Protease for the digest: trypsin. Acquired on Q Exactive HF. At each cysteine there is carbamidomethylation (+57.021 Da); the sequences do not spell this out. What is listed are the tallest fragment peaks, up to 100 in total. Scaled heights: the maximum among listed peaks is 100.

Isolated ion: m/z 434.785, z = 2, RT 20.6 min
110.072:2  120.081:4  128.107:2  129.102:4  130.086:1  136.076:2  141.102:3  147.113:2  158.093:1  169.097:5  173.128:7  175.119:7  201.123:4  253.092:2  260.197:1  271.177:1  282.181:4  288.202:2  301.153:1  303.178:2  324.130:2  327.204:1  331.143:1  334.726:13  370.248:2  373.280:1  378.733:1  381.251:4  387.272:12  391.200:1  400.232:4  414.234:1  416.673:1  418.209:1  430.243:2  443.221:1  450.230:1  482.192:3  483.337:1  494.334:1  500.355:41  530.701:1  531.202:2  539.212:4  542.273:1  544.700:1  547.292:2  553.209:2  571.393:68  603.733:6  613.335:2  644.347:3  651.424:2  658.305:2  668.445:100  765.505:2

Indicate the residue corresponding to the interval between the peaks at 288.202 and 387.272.
The residue matching the gap of 99.070 is valine (V), residue mass 99.068.

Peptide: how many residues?
It contains 8 residues.

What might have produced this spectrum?
VTPAIVIR
Chance of being right: 0.99

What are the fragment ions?
* 668.445 = y6
* 571.393 = y5
* 500.355 = y4
* 334.726 = y6++
* 387.272 = y3
* 173.128 = a2
* 175.119 = y1
* 169.097 = int PA
* 381.251 = int PAIV
* 201.123 = b2
* 282.181 = int PAI
* 141.102 = int PA-CO
* 651.424 = y6-NH3
* 288.202 = y2
* 370.248 = y3-NH3
* 494.334 = int PAIVI
* 271.177 = y2-NH3
* 158.093 = y1-NH3